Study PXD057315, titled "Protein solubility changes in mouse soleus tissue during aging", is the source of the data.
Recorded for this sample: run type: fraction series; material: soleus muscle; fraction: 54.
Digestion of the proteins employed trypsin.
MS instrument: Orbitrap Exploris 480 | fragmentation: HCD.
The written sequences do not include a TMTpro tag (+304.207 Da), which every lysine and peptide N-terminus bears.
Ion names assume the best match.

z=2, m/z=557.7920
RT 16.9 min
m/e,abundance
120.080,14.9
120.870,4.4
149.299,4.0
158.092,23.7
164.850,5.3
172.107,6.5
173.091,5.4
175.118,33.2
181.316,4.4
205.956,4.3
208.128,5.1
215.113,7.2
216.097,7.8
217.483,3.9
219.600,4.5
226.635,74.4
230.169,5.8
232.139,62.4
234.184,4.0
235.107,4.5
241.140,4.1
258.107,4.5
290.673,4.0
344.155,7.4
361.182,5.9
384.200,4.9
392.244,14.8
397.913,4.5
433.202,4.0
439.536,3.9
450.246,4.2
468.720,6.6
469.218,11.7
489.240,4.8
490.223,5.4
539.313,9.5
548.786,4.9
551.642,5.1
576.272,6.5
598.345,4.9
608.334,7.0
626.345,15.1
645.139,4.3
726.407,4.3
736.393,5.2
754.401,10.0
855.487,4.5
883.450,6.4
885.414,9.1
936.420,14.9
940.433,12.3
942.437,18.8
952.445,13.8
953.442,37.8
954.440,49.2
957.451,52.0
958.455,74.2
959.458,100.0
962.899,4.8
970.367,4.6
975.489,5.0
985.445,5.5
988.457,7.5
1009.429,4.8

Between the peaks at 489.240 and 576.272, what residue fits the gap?
They sit 87.032 apart, and that matches serine (S) (residue mass 87.032).

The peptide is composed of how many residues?
7 residues.

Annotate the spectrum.
y1: 175.118
y2: 232.139
y3: 361.182
y4: 489.240
y5: 576.272
b1: 392.244
b2: 539.313
b3: 626.345
b4: 754.401
b5: 883.450
y1-NH3: 158.092
y2-NH3: 215.113
y3-NH3: 344.155
b3-H2O: 608.334
b4-H2O: 736.393
a3: 598.345
a4: 726.407
prec-H2O 2+: 548.786
imm F: 120.080

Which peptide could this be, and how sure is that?
SFSQEGR (99%)

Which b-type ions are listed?
b1, b2, b3, b4 and b5.

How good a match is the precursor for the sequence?
Error -4.0 ppm vs. calculated m/z 557.7942.

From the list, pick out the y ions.
y1, y2, y3, y4 and y5.

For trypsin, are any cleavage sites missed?
None present.